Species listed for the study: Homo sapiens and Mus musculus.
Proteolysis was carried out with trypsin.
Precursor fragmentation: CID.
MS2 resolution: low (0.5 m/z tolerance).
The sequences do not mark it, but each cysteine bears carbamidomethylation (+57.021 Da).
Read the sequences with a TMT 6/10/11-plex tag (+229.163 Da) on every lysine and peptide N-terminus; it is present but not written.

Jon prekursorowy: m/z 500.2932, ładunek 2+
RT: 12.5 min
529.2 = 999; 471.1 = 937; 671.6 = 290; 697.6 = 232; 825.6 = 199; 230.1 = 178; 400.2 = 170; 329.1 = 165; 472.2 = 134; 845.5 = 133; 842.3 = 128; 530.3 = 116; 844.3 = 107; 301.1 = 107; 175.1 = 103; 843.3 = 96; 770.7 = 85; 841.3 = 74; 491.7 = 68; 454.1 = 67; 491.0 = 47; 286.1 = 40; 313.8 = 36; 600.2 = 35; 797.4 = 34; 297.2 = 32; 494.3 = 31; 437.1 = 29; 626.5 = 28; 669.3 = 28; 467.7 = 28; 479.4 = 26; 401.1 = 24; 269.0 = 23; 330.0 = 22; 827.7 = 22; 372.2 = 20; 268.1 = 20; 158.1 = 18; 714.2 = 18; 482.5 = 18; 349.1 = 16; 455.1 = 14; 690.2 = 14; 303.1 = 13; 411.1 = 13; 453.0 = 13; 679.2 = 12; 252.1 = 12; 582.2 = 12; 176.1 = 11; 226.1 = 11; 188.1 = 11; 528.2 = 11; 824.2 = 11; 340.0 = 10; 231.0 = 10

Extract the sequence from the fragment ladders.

Precursor m/z = 500.2932, charge = 2+, neutral mass = 998.572 Da.

The y ladder begins at 19.018 (water plus a proton) and is read from the C-terminus:
y1 175.1: +156.1 = R
y? 471.1: +296.0 = a gap (residues unknown)
y? 600.2: +129.1 = E
y? 671.6: +71.4 = A
From the last y ion to the whole peptide (MH+): 328.0 = V with the terminal +229.16

Stepping through the b ions from the N-terminus, beginning from a proton (1.007):
b1 329.1: +328.1 = V with the terminal +229.16
b2 400.2: +71.1 = A
b3 529.2: +129.0 = E
b4 626.5: +97.3 = P
b5 697.6: +71.1 = A
b6 825.6: +128.0 = Q
Mass difference, last b ion to MH+ minus H2O: 156.0 = R

The matched peptide reads VAEPAQR and has a calculated mass of 998.571 Da.

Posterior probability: 0.98
Ion assignments: y1 175.1; y2-NH3 286.1; a1 301.1; b1 329.1; a2 372.2; b2 400.2; b2 isotope 401.1; y4-NH3 454.1; y4-NH3 isotope 455.1; y4 471.1; y4 isotope 472.2; b3 529.2; b3 isotope 530.3; y5 600.2; b4 626.5; a5 669.3; y6 671.6; b5 697.6; a6 797.4; b6 825.6